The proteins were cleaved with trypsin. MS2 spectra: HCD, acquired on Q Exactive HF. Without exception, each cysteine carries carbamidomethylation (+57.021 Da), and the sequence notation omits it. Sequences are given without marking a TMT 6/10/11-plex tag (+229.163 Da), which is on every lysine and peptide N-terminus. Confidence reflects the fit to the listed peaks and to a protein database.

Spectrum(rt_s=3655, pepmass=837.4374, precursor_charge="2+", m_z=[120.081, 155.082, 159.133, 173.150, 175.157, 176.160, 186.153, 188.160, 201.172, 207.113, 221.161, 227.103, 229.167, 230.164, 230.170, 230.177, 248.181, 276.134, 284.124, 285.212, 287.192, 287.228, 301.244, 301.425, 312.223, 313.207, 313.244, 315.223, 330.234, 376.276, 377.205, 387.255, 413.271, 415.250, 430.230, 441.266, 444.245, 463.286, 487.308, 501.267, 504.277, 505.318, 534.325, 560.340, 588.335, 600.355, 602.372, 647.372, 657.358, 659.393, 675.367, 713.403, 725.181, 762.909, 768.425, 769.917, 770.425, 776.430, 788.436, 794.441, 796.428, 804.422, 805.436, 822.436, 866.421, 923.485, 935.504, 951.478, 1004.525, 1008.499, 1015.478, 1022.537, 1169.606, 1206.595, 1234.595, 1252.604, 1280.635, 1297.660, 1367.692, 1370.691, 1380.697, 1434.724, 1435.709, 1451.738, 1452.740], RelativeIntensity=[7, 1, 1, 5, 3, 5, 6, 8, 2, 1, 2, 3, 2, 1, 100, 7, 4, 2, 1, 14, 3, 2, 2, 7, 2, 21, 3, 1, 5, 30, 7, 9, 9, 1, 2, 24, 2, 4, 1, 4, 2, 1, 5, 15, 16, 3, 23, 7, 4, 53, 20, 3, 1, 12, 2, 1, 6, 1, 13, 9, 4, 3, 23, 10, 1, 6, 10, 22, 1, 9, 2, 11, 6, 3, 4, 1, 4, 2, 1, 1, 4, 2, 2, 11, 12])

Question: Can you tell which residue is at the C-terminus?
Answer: Lysine, symbol K.

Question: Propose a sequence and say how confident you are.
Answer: M[+15.9949]QFSFEGPEK
Estimated confidence: 99%

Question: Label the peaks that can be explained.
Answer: y1 +K 376.276; y2 +E 505.318; y3 +P 602.372; y4 +G 659.393; y5 +E 788.436; y6 +F 935.504; y7 +S 1022.537; y8 +F 1169.606; y9 +Q 1297.660; b1 +M[+15.9949] 377.205; b6 1015.478; y2-H2O 487.308; y5-H2O 770.425; y7-H2O 1004.525; y9-NH3 1280.635; b2-CH4SO 441.266; b3-CH4SO 588.335; b4-CH4SO 675.367; b5-CH4SO 822.436; b6-CH4SO 951.478; b7-CH4SO 1008.499; b9-CH4SO 1234.595; prec-CH4SO^2+ 805.436; internal EGP 284.124; imm. F 120.081; whole tag 230.170